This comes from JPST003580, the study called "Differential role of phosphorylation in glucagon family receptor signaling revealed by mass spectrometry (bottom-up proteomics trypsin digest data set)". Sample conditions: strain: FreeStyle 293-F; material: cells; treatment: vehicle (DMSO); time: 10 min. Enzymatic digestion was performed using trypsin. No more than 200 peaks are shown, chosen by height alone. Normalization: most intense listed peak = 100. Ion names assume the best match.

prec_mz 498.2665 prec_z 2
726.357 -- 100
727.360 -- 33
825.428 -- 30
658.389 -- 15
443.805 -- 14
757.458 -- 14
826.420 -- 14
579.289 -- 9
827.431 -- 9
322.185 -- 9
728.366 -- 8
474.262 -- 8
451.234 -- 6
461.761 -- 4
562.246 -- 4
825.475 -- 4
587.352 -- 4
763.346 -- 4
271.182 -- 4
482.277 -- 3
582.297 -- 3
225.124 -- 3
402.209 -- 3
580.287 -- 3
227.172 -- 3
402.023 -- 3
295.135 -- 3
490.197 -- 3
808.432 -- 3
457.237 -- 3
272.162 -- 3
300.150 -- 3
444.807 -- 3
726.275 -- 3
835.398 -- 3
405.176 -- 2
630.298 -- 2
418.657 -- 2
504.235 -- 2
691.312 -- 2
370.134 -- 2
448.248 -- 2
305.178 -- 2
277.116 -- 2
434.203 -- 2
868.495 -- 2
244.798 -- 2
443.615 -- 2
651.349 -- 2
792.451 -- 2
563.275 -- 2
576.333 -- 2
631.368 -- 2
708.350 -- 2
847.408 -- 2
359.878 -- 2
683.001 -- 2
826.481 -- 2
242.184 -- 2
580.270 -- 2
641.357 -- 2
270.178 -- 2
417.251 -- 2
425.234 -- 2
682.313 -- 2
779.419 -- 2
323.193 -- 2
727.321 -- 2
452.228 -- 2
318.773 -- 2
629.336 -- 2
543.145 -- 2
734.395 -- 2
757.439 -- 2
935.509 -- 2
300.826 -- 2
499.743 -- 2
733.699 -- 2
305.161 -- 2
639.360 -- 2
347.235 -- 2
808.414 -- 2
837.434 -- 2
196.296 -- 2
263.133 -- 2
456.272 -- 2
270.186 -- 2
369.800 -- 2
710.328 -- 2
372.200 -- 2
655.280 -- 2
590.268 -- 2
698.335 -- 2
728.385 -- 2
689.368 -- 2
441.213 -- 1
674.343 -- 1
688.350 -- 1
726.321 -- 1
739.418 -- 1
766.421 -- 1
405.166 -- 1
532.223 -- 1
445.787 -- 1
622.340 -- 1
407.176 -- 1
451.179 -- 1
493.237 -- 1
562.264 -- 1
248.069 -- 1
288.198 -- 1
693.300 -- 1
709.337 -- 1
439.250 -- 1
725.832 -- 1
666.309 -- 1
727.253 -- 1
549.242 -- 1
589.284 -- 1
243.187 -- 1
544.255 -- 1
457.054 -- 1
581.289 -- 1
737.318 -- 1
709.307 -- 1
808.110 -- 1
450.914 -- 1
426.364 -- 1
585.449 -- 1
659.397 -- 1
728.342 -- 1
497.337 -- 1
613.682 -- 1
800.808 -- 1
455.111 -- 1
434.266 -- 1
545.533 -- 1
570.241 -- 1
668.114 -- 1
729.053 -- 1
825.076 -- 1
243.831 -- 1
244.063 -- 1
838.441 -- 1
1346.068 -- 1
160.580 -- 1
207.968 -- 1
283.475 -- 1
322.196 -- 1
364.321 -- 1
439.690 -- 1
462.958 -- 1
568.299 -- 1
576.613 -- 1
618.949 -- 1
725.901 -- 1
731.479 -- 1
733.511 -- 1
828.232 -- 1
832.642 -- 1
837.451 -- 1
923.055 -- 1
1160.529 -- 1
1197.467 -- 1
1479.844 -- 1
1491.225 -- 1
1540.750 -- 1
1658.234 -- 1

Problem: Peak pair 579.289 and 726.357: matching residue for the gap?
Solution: gap=147.068; residue=phenylalanine (F); residue mass=147.068

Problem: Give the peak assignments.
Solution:
mz,ion
726.357,y5
727.360,y5 isotope
825.428,y6
579.289,y4
322.185,y2
728.366,y5 2nd isotope
451.234,y3
580.287,y4 isotope
405.176,int. FQE
277.116,int. EF
434.203,y3-NH3
708.350,y5-H2O
242.184,a2
270.178,b2
417.251,b3
305.161,y2-NH3
808.414,y6-NH3
674.343,b5
562.264,y4-NH3
709.337,y5-NH3
243.187,a2 isotope
581.289,y4 2nd isotope

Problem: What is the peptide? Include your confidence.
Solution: (+57.02)-IVFQEFR
Certainty: fairly high, 85%